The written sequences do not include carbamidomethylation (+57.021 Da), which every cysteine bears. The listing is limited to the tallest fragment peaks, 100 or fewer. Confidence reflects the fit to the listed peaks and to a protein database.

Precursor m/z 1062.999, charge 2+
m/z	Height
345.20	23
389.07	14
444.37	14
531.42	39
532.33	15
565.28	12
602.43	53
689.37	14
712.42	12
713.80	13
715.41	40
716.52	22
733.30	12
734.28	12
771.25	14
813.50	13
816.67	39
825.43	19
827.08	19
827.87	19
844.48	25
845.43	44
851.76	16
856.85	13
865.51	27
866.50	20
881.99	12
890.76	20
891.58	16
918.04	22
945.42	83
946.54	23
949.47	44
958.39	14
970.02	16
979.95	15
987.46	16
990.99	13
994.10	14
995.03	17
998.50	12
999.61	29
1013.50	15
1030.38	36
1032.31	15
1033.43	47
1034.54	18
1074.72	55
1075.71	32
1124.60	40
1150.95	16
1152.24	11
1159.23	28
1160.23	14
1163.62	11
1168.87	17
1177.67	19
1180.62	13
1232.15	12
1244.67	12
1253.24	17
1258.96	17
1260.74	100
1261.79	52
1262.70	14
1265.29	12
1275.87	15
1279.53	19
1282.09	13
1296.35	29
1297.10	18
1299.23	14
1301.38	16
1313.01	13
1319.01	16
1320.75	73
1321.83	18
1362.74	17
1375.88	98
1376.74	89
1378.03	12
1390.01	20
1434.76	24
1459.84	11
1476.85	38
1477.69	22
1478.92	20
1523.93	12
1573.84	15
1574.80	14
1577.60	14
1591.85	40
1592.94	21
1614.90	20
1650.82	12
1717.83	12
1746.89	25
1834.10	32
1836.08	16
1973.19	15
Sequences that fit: {"YQNQDTN(deam)WETELASVLGR": 0.95}
Matched intensity: 44%
Bond coverage: 13 of 17
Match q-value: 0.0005
Protein: P110 membrane protein (p110, Q600G1)
Precursor neutral mass: 2123.983 Da
Order not shown by the fragments: Y1-Q2, N3-Q4, L16-R18
Assignments: 345.20 is y3; 444.37 is y4; 531.42 is y5; 602.43 is y6; 715.41 is y7; 844.48 is y8; 945.42 is y9; 1074.72 is y10; 1260.74 is y11; 1375.88 is y12; 1476.85 is y13; 1591.85 is y14; 1834.10 is y16; 865.51 is b7; 1180.62 is b9; 1459.84 is y13-NH3; 1573.84 is y14-H2O; 733.30 is b6-NH3; 1033.43 is b8-H2O; 532.33 is y5 iso1; 716.52 is y7 iso1; 946.54 is y9 iso1; 1075.71 is y10 iso1; 1261.79 is y11 iso1; 1376.74 is y12 iso1; 1477.69 is y13 iso1; 1574.80 is y14-H2O iso1; 1592.94 is y14 iso1

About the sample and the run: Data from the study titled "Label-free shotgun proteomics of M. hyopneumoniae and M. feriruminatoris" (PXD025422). The study covers Mesomycoplasma hyopneumoniae 232 and Mycoplasma feriruminatoris. Experimental condition: strain: 232; material: cells; medium: Hayflick medium without glucose with 0.5% sodium pyruvate; time: 48 h growth. enzyme=trypsin. Tandem mass spectra were obtained on LTQ Orbitrap Velos by means of CID fragmentation. Expect fragment mass errors of up to 0.5 m/z.